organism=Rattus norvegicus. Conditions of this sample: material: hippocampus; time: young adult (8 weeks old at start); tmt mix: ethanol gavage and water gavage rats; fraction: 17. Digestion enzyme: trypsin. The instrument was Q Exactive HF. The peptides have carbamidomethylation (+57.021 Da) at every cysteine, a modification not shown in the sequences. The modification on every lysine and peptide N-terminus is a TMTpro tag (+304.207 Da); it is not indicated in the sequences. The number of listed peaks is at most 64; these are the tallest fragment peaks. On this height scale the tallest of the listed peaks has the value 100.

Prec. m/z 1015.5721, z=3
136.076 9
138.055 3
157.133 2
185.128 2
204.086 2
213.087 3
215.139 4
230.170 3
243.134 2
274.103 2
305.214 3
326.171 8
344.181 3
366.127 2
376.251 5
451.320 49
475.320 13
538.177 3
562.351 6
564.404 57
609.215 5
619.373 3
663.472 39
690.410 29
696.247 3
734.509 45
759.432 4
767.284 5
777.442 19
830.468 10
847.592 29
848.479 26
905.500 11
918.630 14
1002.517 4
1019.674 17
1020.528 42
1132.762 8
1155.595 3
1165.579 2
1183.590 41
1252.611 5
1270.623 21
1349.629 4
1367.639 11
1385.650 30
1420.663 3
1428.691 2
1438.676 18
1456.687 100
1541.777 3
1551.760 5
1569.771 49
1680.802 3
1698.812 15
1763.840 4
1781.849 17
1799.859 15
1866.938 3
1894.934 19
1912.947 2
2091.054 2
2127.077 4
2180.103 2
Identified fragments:
451.320,y1 +K
564.404,y2 +I
663.472,y3 +V
734.509,y4 +A
847.592,y5 +I
918.630,y6 +A
1019.674,y7 +T
1132.762,y8 +L
376.251,b1 +A
475.320,b2 +V
562.351,b3 +S
619.373,b4 +G
690.410,b5 +A
777.442,b6 +S
848.479,b7 +A
905.500,b8 +G
1020.528,b9 +D
1183.590,b10 +Y
1270.623,b11 +S
1385.650,b12 +D
1456.687,b13 +A
1569.771,b14 +I
1698.812,b15 +E
1799.859,b16 +T
1912.947,b17 +L
2127.077,b19 +LT
759.432,b6-H2O
830.468,b7-H2O
1002.517,b9-H2O
1165.579,b10-H2O
1252.611,b11-H2O
1367.639,b12-H2O
1438.676,b13-H2O
1551.760,b14-H2O
1680.802,b15-H2O
1781.849,b16-H2O
1894.934,b17-H2O
2180.103,b20-H2O
1155.595,a10
1428.691,a13
1541.777,a14
157.133,int AI-CO
185.128,int AI
215.139,int TL
243.134,int IE
274.103,int SDA
326.171,int IET-H2O
344.181,int IET
366.127,int DYS
136.076,immonium Y
305.214,tag ion
Candidate: AVSGASAGDYSDAIETLLTAIAVIK (99%)
Calculated monoisotopic mass: 3043.6938 Da
Bonds covered: 24 of 24
Order taken from the database: none